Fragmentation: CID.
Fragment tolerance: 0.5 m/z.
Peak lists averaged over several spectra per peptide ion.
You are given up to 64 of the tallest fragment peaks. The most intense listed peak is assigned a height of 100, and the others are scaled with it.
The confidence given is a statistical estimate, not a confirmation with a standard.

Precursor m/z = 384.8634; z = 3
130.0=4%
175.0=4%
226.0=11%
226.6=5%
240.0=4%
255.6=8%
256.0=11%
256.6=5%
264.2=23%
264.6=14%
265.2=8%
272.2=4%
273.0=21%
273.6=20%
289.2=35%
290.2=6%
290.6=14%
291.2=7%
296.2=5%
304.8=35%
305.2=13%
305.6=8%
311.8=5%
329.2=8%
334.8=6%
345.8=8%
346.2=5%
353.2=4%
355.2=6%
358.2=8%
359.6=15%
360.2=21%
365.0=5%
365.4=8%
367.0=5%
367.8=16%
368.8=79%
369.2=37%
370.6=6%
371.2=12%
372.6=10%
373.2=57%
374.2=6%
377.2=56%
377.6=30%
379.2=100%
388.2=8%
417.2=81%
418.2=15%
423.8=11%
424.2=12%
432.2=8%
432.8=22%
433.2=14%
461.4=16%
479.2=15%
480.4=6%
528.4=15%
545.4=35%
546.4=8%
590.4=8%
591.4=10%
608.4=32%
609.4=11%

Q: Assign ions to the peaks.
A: [(289.2, "y_2"), (417.2, "y_3"), (545.4, "y_4"), (273.6, "y_4^2"), (479.2, "b_4"), (608.4, "b_5"), (304.8, "b_5^2"), (368.8, "b_6^2"), (432.8, "b_7^2"), (272.2, "y_2-NH3"), (423.8, "b_7-H2O^2"), (379.2, "prec-H2O^3"), (418.2, "y_3 13C"), (480.4, "b_4 13C"), (546.4, "y_4 13C"), (609.4, "b_5 13C")]

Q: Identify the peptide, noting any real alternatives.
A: {"VHELEQQNR": 0.98}